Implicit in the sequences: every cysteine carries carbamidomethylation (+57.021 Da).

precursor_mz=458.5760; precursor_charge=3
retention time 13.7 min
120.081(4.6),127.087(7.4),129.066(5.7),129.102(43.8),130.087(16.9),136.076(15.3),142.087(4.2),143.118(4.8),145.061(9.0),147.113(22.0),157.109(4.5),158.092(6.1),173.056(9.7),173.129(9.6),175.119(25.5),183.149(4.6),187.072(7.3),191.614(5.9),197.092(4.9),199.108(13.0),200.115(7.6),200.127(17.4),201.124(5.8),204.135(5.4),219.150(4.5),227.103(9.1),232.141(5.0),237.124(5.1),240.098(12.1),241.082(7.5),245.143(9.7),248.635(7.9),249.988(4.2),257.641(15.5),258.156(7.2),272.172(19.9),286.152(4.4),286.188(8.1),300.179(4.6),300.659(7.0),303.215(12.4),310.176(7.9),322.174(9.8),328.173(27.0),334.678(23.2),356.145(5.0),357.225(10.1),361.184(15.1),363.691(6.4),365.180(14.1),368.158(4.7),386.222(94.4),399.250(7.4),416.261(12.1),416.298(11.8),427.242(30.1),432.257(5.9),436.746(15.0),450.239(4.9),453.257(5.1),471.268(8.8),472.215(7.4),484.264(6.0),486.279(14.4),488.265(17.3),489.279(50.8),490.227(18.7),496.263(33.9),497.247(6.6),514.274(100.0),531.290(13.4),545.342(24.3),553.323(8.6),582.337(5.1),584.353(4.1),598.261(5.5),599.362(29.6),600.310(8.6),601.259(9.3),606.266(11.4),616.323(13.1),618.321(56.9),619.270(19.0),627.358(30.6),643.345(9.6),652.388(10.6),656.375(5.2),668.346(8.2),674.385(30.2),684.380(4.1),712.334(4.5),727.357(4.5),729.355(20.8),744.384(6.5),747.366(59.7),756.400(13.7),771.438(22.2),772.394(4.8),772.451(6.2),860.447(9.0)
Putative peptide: [+43.0058]-RQVSIEEGERK
Confidence: 99%
Chemical formula: C55H96N20O21 | Monoisotopic mass: 1372.7059 Da | Error: +0.2 ppm | Explained intensity: 50% | Measured neutral mass: 1372.706 Da
Fragment assignments:
y1-H2O	129.102
y1-NH3	130.087
y1	147.113
int. SI-CO	173.129
int. EG	187.072
b1	200.115
int. SI	201.124
y4^2+	245.143
b4-H2O^2+	248.635
b4^2+	257.641
int. ER-CO	258.156
int. ER	286.152
y2-NH3	286.188
a2	300.179
y5-H2O^2+	300.659
y2	303.215
b2	328.173
y6-H2O^2+	365.180
a3	399.250
b3	427.242
y3	432.257
y4-H2O	471.268
int. EGER	472.215
a4	486.279
y4	489.279
b4-H2O	496.263
b4-NH3	497.247
b4	514.274
a5	599.362
y5-H2O	600.310
y5	618.321
b5	627.358
y6-H2O	729.355
y6	747.366
b6	756.400
y7	860.447

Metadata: The sample is from Homo sapiens. Protein cleavage by trypsin. Fragmentation type: HCD.